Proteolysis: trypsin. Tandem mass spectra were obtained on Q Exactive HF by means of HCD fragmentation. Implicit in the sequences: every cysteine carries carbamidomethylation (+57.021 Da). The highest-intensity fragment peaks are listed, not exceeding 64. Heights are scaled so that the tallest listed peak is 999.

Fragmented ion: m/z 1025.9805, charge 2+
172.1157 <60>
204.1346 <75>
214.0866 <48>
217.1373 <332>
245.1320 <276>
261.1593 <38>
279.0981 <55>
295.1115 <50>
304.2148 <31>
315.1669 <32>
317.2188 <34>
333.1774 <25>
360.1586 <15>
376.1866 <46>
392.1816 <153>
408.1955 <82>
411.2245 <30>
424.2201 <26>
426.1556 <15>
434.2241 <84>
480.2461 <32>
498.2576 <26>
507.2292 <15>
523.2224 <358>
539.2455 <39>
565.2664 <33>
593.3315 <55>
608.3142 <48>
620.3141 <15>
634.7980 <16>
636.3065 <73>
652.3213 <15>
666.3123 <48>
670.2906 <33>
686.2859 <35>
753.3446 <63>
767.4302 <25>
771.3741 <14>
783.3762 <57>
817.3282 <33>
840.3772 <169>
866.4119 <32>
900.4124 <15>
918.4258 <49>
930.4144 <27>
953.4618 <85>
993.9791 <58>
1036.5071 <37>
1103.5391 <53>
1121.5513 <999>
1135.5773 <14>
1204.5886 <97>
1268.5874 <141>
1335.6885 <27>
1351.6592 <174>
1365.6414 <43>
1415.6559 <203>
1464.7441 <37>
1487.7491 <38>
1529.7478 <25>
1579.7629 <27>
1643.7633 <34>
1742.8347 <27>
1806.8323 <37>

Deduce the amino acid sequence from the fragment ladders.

The 2+ precursor ion, m/z 1025.9805, has neutral mass 2049.946 Da.

y ladder, starting at 19.018 for water plus a proton, read from the C-terminus:
y2 204.1346: +185.1168 = a gap, perhaps G + K
y3 333.1774: +129.0428 = E
y4 434.2241: +101.0467 = T
y5 565.2664: +131.0423 = M
y6 666.3123: +101.0459 = T
y7 753.3446: +87.0323 = S
y8 840.3772: +87.0326 = S
y9 953.4618: +113.0846 = L/I
y11 1121.5513: +168.0895 = a gap, perhaps A + P
y12 1268.5874: +147.0361 = M(+15.99)
y13 1415.6559: +147.0685 = F
y15 1643.7633: +228.1074 = a gap, perhaps D + L/I, or E + V, or M + P
y16 1806.8323: +163.0690 = Y
Last y ion to whole peptide (MH+): 244.12 = a gap, perhaps F + P, or L/I + M

From the N-terminus, the b series, with one proton (1.007) as its origin:
b2 245.1320: +244.1247 = a gap, perhaps F + P, or L/I + M
b3 408.1955: +163.0635 = Y
b4 523.2224: +115.0269 = D
b5 636.3065: +113.0841 = L/I
b6 783.3762: +147.0697 = F
b7 930.4144: +147.0382 = M(+15.99)

Partial sequence: <gap 244.1247>YDLFM[+15.9949]<gap 168.0895>LSSTMTE<gap 185.1168>. Leu and Ile weigh the same, so both are written L.

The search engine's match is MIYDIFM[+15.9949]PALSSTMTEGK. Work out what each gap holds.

- MI: calculated 244.125, observed 244.1247
- PA: calculated 168.090, observed 168.0895
- GK: calculated 185.116, observed 185.1168
Total: 2049.946 Da calculated, 2049.946 Da from the precursor.

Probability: 99%
Fragment matches:
y11 1121.5513
b4 523.2224
a2 217.1373
b2 245.1320
y13 1415.6559
y13-64 1351.6592
y8 840.3772
IYD internal 392.1816
y12 1268.5874
y12-64 1204.5886
y9 953.4618
y4 434.2241
b3 408.1955
y2 204.1346
b5 636.3065
y7 753.3446
prec-64^2+ 993.9791
b6 783.3762
YD internal 279.0981
y11-18 1103.5391
FM[+15.9949] internal 295.1115
a5 608.3142
y6 666.3123
DIF internal 376.1866
IF internal 261.1593
y14-64 1464.7441
y16 1806.8323
y15 1643.7633
y5 565.2664
b7-64 866.4119
y3-18 315.1669
y16-64 1742.8347
b7 930.4144
y15-64 1579.7629
y3 333.1774
y12^2+ 634.7980